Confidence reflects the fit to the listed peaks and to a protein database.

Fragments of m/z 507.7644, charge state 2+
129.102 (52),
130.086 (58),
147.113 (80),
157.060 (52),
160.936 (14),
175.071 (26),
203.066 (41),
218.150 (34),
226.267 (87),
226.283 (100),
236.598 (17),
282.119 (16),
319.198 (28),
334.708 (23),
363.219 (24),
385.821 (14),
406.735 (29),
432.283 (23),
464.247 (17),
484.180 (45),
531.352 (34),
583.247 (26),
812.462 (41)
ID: SDSGHVITAK
Est. probability: 99%
Alternatives: -
Elemental formula: C42H71N13O16 | Theoretical neutral mass: 1013.5142 Da | Precursor mass error: +0.1 ppm | Backbone bonds with an ion: 9 of 9 | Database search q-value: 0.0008 | Protein: DNA-directed RNA polymerase subunit beta N-terminal section (rpoB1, Q8HTL6) | Location: 794-803 | Termini: one end was not made by the enzyme
Fragment matches:
147.113  y1 +K
218.150  y2 +A
319.198  y3 +T
432.283  y4 +I
531.352  y5 +V
334.708  y6^2+ +H
363.219  y7^2+ +G
812.462  y8 +S
406.735  y8^2+
464.247  y9^2+ +D
203.066  b2 +SD
484.180  b5 +SGH
583.247  b6 +V
129.102  y1-18
130.086  y1-17
175.071  a2
282.119  SGH internal

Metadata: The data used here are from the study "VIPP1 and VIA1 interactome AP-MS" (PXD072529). The study's record names Synechocystis sp. PCC 6803 and Chlamydomonas reinhardtii. The study identifies interaction partners of the chloroplast protein VIA1 and the thylakoid remodelling factor VIPP1, using FLAG and anti-VIPP1 co-immunoprecipitation with mass spectrometry in Chlamydomonas reinhardtii under standard and high light, in wild type and via1 backgrounds, with bead-only or untagged controls. A FLAG IP of a tagged VIA1 ortholog in Synechocystis sp. PCC 6803 tests conservation. Sample details: extract: co-immunoprecipitation eluate, in-gel trypsin digest. Enzyme: trypsin. Spectra were acquired by HCD fragmentation.